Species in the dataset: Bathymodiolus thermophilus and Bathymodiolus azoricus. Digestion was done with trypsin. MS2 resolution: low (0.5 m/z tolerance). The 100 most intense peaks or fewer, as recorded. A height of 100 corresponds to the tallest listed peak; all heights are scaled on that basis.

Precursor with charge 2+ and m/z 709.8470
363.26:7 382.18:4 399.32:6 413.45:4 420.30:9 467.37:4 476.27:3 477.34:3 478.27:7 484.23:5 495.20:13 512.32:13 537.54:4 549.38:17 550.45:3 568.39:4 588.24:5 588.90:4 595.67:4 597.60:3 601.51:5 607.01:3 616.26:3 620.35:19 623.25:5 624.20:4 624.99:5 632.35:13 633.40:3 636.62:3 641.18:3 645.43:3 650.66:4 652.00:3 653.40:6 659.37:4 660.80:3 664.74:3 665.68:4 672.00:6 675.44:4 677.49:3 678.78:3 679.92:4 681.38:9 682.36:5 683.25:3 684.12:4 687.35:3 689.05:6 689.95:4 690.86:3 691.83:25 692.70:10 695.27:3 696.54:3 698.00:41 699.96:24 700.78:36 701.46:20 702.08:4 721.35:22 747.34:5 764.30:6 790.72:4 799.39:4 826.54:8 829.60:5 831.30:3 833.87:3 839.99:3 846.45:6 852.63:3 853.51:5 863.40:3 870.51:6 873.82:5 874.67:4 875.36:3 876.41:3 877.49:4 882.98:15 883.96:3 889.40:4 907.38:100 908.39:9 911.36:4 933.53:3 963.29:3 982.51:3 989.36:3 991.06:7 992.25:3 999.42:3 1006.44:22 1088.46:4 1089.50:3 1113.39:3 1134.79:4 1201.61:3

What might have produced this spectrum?
IGNQVWTAENMR - very strong

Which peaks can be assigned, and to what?
y3: 420.30
b5-NH3: 495.20
b5: 512.32
y4: 549.38
y4 isotope: 550.45
y5: 620.35
b6-NH3: 681.38
precursor-H2O²⁺: 700.78
y6: 721.35
b7: 799.39
b8-NH3: 853.51
b8: 870.51
y7-H2O: 889.40
y7: 907.38
y7 isotope: 908.39
b9-NH3: 982.51
b9: 999.42
y8: 1006.44

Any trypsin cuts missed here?
No.

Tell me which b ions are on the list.
b5, b7, b8 and b9.

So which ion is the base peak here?
m/z 907.38 = y7; the last 7 residues (WTAENMR), charge 1+.